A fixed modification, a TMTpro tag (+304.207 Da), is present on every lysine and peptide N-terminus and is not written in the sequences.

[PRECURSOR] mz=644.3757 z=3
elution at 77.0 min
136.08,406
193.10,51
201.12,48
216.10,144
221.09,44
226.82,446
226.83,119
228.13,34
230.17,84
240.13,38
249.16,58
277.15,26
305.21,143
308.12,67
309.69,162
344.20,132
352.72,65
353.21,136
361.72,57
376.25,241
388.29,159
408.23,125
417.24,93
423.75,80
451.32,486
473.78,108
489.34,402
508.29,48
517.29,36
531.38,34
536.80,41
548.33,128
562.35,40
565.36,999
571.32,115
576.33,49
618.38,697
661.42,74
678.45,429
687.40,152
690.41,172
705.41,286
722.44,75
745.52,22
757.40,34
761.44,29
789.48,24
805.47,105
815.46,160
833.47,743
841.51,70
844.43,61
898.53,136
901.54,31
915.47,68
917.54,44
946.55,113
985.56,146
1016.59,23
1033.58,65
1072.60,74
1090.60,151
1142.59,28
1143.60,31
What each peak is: 451.32 (y(1) +K), 565.36 (y(2) +N), 678.45 (y(3) +L), 841.51 (y(4) +Y), 898.53 (y(5) +G), 985.56 (y(6) +S), 376.25 (b(1) +A), 489.34 (b(2) +L), 618.38 (b(3) +E), 705.41 (b(4) +S), 833.47 (b(5) +Q), 946.55 (b(6) +L), 1033.58 (b(7) +S), 1090.60 (b(8) +G), 548.33 (y(2)-NH3), 661.42 (y(3)-NH3), 687.40 (b(4)-H2O), 815.46 (b(5)-H2O), 1072.60 (b(8)-H2O), 805.47 (a(5)), 193.10 (int GY-CO), 201.12 (int LS), 216.10 (int SQ), 221.09 (int GY), 228.13 (int LN), 249.16 (int YL-CO), 277.15 (int YL), 308.12 (int SGY), 136.08 (immonium Y), 305.21 (whole tag)
Hits: {"ALESQLSGYLNK": "99%"}
Modifications: only the fixed ones
Elemental formula: C74[13C]14H145N17[15N]4O26
Mass error: +1.7 ppm
Explained intensity: 70%
Bonds covered: 11 of 11
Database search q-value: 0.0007
From protein: Putative periplasmic protein YcbB (ycbB, Q6MNQ8)
Protein positions: 28-39
Neutral mass: 1930.105 Da
Stretches of unproven order: none

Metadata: The digest was prepared with trypsin. The mass spectrometer used for acquisition was Orbitrap Fusion Lumos.